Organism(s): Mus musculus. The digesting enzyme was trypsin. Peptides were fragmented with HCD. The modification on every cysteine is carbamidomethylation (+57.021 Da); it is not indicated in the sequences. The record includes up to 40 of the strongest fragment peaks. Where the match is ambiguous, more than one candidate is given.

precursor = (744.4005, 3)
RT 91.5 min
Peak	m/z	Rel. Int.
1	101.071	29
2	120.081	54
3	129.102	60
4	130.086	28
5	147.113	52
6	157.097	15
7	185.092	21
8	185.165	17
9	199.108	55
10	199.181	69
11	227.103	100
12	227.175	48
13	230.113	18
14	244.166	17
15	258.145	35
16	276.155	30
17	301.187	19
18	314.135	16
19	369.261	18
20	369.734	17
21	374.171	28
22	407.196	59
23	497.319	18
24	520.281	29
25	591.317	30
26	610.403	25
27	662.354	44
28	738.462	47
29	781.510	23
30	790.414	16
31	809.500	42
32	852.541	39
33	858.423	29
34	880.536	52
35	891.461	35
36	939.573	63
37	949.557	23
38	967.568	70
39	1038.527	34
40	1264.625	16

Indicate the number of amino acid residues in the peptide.
Its length is 20 residues.

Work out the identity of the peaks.
immonium Q = 101.07; immonium F = 120.08; y(1)-H2O = 129.10; y(1)-NH3 = 130.09; y(1) = 147.11; int(SP-CO) = 157.10; int(SP) = 185.09; a(2) = 185.17; int(PE-CO) = 199.11; int(PE) = 227.10; int(TQ) = 230.11; y(2)-H2O = 258.15; y(2) = 276.16; int(SPE) = 314.14; b(3) = 369.26; b(6) 2+ = 369.73; int(PEF) = 374.17; y(3) = 407.20; b(4) = 497.32; y(4) = 520.28; y(5) = 591.32; b(5) = 610.40; y(6) = 662.35; b(6) = 738.46; a(7) = 781.51; y(7) = 790.41; b(7) = 809.50; a(8) = 852.54; b(8) = 880.54; y(8) = 891.46; a(9) = 939.57; b(9)-H2O = 949.56; b(9) = 967.57; y(9) = 1038.53; y(11) = 1264.63

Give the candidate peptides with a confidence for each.
VIRQLQAASPEFTQAAIMEK
Confidence: confident
Other candidates: none in contention

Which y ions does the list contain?
y1, y2, y3, y4, y5, y6, y7, y8, y9 and y11.